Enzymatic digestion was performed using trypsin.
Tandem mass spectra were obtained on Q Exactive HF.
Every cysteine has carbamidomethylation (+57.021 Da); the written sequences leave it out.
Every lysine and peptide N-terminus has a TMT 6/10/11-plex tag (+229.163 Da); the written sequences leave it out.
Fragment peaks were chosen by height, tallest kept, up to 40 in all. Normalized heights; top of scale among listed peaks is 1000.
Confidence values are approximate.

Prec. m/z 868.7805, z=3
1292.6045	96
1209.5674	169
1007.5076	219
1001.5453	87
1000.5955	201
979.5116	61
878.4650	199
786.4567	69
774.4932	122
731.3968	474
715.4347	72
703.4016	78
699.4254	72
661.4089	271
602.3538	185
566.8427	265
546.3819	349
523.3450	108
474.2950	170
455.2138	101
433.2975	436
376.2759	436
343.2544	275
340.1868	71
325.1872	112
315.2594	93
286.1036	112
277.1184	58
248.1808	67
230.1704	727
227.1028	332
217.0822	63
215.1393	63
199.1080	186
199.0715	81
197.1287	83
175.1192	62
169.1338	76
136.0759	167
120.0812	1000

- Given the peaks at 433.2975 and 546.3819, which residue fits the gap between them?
  The interval measures 113.0844 and matches leucine or isoleucine (L/I), residue mass 113.0841.

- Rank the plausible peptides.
  1) IMQEFESDTFFPEIDLGK, firm

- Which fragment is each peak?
  120.0812 [Imm-F]; 199.0715 [ES-H2O internal]; 199.1080 [PE-CO internal]; 217.0822 [ES internal]; 227.1028 [PE internal]; 230.1704 [whole tag]; 277.1184 [EF internal]; 315.2594 [a1]; 340.1868 [PEI internal]; 343.2544 [b1]; 376.2759 [y1]; 433.2975 [y2]; 455.2138 [PEID internal]; 474.2950 [b2]; 546.3819 [y3]; 602.3538 [b3]; 661.4089 [y4]; 703.4016 [a4]; 731.3968 [b4]; 774.4932 [y5]; 878.4650 [b5]; 979.5116 [a6]; 1000.5955 [y7]; 1007.5076 [b6]; 1209.5674 [b8]; 1292.6045 [b9-H2O]

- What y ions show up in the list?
  y1, y2, y3, y4, y5 and y7.

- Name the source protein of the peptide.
  Dihydrofolate reductase (Dhfr, P00375), residues 139 to 156.

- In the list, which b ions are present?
  b1, b2, b3, b4, b5, b6 and b8.